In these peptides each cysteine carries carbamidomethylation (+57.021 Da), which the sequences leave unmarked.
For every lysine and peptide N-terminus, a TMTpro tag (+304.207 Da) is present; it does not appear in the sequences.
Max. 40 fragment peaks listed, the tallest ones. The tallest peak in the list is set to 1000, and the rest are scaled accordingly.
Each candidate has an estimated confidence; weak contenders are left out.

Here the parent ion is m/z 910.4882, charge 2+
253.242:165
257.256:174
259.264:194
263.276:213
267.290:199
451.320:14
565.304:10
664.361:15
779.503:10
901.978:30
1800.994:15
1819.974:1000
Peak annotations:
y1	451.320
y4	779.503
b2	565.304
b3	664.361
parent-NH3++	901.978
parent	1819.974
Top candidate: EMVFDDTNLK 90%
Modifications: only the fixed ones
Elemental formula: C68[13C]14H132N14[15N]4O25S
Theoretical neutral mass: 1818.9683 Da
Mass error: -3.5 ppm
Backbone bonds with an ion: 4 of 9
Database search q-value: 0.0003
Order not fixed by the main ion series: E1-M2, F4-D6, T7-L9

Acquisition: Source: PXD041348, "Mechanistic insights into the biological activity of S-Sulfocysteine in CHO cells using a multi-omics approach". Organism(s): Cricetulus griseus. Cell pellets lysed in RIPA, reduced/alkylated, on-bead trypsin digestion (KingFisher), TMTpro 16plex labeling, mixed, high-pH reversed-phase fractionation; nanoLC on Aurora C18 column with timsTOF Pro in DDA-PASEF positive mode. Protease: trypsin. Run on timsTOF Pro.